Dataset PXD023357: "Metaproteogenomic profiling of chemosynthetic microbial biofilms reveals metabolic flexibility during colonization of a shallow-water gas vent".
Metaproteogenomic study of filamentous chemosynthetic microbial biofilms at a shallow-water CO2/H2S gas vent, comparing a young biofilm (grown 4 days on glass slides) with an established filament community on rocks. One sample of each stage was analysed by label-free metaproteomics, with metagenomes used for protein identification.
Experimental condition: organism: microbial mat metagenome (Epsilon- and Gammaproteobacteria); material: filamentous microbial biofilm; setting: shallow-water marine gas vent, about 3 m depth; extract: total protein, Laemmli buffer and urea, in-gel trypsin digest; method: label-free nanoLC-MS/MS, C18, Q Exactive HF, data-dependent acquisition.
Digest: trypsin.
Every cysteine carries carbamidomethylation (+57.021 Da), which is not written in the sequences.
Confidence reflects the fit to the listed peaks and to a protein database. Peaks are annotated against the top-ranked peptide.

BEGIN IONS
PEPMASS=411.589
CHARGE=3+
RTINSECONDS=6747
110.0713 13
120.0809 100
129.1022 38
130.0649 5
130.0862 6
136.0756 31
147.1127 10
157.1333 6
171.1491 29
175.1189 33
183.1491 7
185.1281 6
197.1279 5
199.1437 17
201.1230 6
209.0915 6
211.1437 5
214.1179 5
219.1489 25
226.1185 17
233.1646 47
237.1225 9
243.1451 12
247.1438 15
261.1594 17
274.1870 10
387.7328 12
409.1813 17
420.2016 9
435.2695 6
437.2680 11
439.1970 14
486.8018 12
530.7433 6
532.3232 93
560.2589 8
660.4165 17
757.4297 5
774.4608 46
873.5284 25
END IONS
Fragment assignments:
| m/z | ion |
|---|---|
| 175.1189 | y1 +R |
| 435.2695 | y3 +IF |
| 532.3232 | y4 +P |
| 660.4165 | y5 +K |
| 774.4608 | y6 +N |
| 387.7328 | y6(2+) |
| 873.5284 | y7 +V |
| 437.2680 | y7(2+) |
| 486.8018 | y8(2+) +V |
| 261.1594 | b2 +LF |
| 757.4297 | y6-NH3 |
| 233.1646 | a2 |
| 171.1491 | VV-CO internal |
| 183.1491 | PI-CO internal |
| 199.1437 | VV internal |
| 211.1437 | PI internal |
| 214.1179 | VN internal |
| 219.1489 | FV-CO internal |
| 243.1451 | NK internal |
| 247.1438 | FV internal |
| 120.0809 | immonium F |
Plausible peptides:
  LFVVNKPIFR [firm, 99%]
Modified residues: none
Bond coverage: 7 of 9
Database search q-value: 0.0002